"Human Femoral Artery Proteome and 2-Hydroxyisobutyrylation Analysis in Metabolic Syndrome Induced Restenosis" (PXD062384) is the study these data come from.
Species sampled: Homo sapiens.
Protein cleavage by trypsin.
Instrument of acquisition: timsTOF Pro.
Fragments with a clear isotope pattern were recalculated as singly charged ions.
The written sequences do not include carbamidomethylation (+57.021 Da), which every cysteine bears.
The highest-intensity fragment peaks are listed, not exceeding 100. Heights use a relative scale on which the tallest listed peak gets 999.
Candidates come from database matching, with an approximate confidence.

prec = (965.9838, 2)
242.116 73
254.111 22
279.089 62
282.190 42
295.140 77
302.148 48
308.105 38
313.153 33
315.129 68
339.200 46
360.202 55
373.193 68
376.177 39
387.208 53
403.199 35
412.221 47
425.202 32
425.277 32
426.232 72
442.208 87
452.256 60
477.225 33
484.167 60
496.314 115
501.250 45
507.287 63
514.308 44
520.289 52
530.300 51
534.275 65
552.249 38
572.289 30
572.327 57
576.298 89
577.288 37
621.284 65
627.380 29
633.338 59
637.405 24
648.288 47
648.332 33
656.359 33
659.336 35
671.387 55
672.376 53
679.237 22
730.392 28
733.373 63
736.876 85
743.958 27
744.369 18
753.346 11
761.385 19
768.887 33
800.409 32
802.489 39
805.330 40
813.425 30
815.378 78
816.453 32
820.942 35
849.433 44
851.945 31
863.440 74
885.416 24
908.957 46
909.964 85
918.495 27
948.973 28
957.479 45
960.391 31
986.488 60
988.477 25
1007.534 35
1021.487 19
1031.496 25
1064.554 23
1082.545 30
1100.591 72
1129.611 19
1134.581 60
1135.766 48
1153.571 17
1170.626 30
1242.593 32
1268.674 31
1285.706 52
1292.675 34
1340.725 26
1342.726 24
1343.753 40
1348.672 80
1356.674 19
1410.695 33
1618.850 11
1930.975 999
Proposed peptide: NPTFMGLALHCIASVGSR (confidence 90%)
PTMs: only the fixed ones; Calculated mass: 1929.9553 Da; Cleavages seen: 8 of 17; Precursor neutral mass: 1929.953 Da
Ion assignments: {"1930.975": "prec", "442.208": "b4-H2O", "815.378": "b8-NH3", "295.140": "b3-H2O", "733.373": "a7", "986.488": "y9", "633.338": "y12-H2O^2", "671.387": "y7-H2O", "672.376": "y7-NH3", "302.148": "y3-NH3", "648.288": "b6", "908.957": "y17^2", "957.479": "prec-NH3^2", "849.433": "y8", "577.288": "y11-NH3^2", "313.153": "b3", "1242.593": "b11", "851.945": "y16-NH3^2", "1082.545": "b10", "1170.626": "y11", "1340.725": "y13", "1064.554": "b10-H2O", "761.385": "b7", "1153.571": "y11-NH3", "1618.850": "y15"}